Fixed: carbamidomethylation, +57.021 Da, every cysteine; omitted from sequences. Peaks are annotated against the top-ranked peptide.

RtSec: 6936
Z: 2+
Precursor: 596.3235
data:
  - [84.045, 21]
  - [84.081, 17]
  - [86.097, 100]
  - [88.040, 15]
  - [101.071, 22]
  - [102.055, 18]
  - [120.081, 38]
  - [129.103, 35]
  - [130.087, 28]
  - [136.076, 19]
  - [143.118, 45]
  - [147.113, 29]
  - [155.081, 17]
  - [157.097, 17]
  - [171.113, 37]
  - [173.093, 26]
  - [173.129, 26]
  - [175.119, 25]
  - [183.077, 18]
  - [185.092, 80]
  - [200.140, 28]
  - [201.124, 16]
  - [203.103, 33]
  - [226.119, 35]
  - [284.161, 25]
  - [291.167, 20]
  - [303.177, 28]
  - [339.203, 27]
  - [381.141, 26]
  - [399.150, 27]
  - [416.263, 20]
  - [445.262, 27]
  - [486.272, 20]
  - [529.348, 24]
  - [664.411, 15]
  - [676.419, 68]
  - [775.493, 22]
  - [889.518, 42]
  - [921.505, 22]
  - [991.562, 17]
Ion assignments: 84.045 immonium E-H2O, 86.097 immonium L/I, 88.040 immonium D, 102.055 a1, 120.081 immonium F, 173.093 a2, 175.119 y1, 183.077 b2-H2O, 303.177 y3, 399.150 b4-H2O, 416.263 y4, 529.348 y5, 676.419 y6, 775.493 y7, 991.562 y9
Candidate: EADTVFLIGAR
Conf.: 99%
Mods: none; Intensity explained: 40%; Bonds covered: 7 of 10; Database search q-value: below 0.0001; From protein: 2-hydroxyacyl-CoA lyase (hacl-1, Q17474); Organism: Caenorhabditis elegans; Observed mass: 1190.632 Da; Order not fixed by the main ion series: E1-A2, D3-T4, G9-A10

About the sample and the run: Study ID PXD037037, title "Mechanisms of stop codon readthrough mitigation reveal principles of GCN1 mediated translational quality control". Species listed for the study: Caenorhabditis elegans and Homo sapiens. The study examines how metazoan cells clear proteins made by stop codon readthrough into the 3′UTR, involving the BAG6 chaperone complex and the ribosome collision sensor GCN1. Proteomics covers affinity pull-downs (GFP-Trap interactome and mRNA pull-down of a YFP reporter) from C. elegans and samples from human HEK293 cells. Proteolysis was carried out with trypsin. Data were collected with HCD fragmentation on Q Exactive HF.